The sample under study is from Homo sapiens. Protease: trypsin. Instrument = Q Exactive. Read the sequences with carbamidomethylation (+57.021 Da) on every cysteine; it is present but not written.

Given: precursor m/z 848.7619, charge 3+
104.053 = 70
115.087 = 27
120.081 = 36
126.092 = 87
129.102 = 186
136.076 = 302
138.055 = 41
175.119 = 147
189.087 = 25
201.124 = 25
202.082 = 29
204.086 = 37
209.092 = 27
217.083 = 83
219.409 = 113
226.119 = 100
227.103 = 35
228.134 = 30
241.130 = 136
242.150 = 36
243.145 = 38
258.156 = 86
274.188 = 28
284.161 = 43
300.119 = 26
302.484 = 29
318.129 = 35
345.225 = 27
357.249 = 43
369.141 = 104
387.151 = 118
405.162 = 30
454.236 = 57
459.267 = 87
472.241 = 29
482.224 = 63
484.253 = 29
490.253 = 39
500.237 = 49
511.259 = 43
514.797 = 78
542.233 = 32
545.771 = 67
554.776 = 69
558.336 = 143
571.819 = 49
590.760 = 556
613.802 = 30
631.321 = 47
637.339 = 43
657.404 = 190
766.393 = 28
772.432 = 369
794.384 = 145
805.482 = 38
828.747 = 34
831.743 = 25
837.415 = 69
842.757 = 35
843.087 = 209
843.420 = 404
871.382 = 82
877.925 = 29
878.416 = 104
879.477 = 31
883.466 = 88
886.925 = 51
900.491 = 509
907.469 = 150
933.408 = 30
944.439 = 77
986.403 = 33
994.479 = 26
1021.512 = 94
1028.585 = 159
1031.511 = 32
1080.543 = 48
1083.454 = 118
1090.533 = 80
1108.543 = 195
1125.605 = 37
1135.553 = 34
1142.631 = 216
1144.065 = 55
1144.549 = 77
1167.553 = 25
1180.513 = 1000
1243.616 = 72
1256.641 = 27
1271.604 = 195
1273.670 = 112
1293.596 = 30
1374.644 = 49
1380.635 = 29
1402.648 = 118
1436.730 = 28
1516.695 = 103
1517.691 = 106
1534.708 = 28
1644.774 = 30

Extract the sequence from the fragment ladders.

Precursor m/z = 848.7619, charge = 3+, neutral mass = 2543.264 Da.

The y ions, taken from the C-terminus, build up from water plus a proton (19.018):
y1 175.119: +156.101 = R
y2 274.188: +99.069 = V
y3 345.225: +71.037 = A
y4 459.267: +114.042 = N
y5 558.336: +99.069 = V
y6 657.404: +99.068 = V
y7 772.432: +115.028 = D
y8 900.491: +128.059 = Q
y9 1028.585: +128.094 = K
y10 1142.631: +114.046 = N
y11 1273.670: +131.039 = M
y12 1436.730: +163.060 = Y
From the last y ion to the intact peptide (MH+): 1107.54 = an unassigned stretch

Reading from the N-terminal end, the b series starts at a proton (1.007):
b2 258.156: +257.149 = a gap (could be E + K, or R + T, in either order)
b4 484.253: +226.097 = a gap (could be E + P, in either order)
b5 631.321: +147.068 = F
b6 794.384: +163.063 = Y
b7 907.469: +113.085 = L/I
b8 1021.512: +114.043 = N
b9 1108.543: +87.031 = S
b10 1271.604: +163.061 = Y
b11 1402.648: +131.044 = M
b12 1516.695: +114.047 = N
b13 1644.774: +128.079 = K

What the steps support is [257.149 Da][226.097 Da]FYLNSYMNKQDVVNAVR; they leave the rest open. Mass does not tell L from I, so L stands for either.

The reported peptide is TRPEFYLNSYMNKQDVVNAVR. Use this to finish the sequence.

257.149 Da is TR, whose residues add up to 257.149.
226.097 Da is PE, whose residues add up to 226.095.
Peptide mass: 2543.259 Da (calculated).

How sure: very high, 99%
Peak labels:
104.05: immonium M
120.08: immonium F
136.08: immonium Y
175.12: y1
202.08: int(NS)
209.09: int(PE-H2O)
227.10: int(PE)
228.13: int(LN)
241.13: b2-NH3
243.15: int(NK)
258.16: b2
274.19: y2
345.23: y3
454.24: b7²⁺
459.27: y4
484.25: b4
511.26: b8²⁺
514.80: y9²⁺
545.77: b9-H2O²⁺
554.78: b9²⁺
558.34: y5
571.82: y10²⁺
631.32: b5
637.34: y11²⁺
657.40: y6
766.39: a6
772.43: y7
794.38: b6
842.76: precursor-H2O³⁺
843.09: precursor-NH3³⁺
843.42: precursor-NH3³⁺ iso1
877.93: b14-H2O²⁺
878.42: b14-NH3²⁺
879.48: a7
883.47: y8-NH3
886.93: b14²⁺
900.49: y8
907.47: b7
944.44: b15²⁺
1021.51: b8
1028.59: y9
1080.54: a9
1090.53: b9-H2O
1108.54: b9
1125.61: y10-NH3
1135.55: y19-NH3²⁺
1142.63: y10
1144.07: y19²⁺
1243.62: a10
1256.64: y11-NH3
1271.60: b10
1273.67: y11
1374.64: a11
1402.65: b11
1436.73: y12
1516.70: b12
1517.69: b12 iso1
1644.77: b13